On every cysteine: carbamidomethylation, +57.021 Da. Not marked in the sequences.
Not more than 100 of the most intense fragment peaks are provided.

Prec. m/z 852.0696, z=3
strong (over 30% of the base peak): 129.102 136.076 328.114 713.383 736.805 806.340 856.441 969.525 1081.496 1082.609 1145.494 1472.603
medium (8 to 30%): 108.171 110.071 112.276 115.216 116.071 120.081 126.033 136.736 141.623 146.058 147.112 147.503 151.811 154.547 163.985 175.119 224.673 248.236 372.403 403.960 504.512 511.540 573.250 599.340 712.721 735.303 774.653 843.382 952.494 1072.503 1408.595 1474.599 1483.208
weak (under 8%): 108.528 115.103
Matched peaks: 147.112 -> y1 +K | 735.303 -> y5 | 806.340 -> y6 +A | 1145.494 -> y9 +PNQ | 573.250 -> y9(2+) | 1472.603 -> y12 +PDD | 736.805 -> y12(2+) | 599.340 -> b5 | 713.383 -> b6 +N | 856.441 -> b7 +E(+14.02) | 969.525 -> b8 +I | 1082.609 -> b9 +I | 129.102 -> y1-H2O | 1081.496 -> y9-CH4SO | 1408.595 -> y12-CH4SO | 952.494 -> b8-NH3 | 328.114 -> PDD internal | 136.076 -> imm(Y)
Assignment: KEDLLNE(+14.02)IIPDDPNQAYDM(+15.99)YK [0.40]

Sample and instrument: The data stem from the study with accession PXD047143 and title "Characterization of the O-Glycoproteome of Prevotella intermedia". Taxon: Prevotella intermedia ATCC 25611 = DSM 20706. The sample: strain: ATCC 25611. Proteolytic enzyme: trypsin. Which instrument? Orbitrap Fusion Lumos.